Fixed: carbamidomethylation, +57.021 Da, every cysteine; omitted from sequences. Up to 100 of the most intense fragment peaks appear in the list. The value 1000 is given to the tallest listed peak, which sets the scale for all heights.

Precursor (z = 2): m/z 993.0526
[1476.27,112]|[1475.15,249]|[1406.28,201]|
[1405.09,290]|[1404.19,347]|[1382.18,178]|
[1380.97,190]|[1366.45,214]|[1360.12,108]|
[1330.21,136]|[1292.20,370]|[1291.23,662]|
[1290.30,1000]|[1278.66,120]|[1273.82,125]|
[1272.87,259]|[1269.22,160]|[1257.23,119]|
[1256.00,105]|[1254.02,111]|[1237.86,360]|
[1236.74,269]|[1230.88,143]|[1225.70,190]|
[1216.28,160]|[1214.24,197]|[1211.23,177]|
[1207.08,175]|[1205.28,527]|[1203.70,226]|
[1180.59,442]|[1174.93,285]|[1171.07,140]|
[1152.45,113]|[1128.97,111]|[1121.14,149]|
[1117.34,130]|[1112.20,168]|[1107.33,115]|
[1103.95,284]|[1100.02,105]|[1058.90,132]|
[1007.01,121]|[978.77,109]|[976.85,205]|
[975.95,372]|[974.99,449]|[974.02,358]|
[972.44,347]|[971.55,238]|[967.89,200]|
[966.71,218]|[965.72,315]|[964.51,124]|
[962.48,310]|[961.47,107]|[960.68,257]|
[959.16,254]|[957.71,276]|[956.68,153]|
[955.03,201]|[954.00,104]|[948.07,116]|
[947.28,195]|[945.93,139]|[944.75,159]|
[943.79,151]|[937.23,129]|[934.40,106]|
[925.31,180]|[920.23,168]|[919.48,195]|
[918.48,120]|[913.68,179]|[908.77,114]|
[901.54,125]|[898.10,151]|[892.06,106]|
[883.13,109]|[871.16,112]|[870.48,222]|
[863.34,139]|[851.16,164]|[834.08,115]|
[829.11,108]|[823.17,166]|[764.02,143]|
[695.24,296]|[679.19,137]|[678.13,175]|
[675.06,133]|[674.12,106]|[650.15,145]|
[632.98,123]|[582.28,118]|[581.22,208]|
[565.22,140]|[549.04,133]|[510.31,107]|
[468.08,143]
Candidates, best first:
1) LAVIIANPSNEDEFLLVK: high
Modifications: none
Chemical formula: C91H149N21O28
Intensity explained: 4%
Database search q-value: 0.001
Measured neutral mass: 1984.091 Da
Identified fragments: b12 1237.86 | b6 581.22 | y7 863.34 | b5 510.31

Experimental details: The protein sample was treated with trypsin for digestion. Precursor fragmentation: CID. Low-resolution MS/MS; allow 0.5 m/z on fragment masses.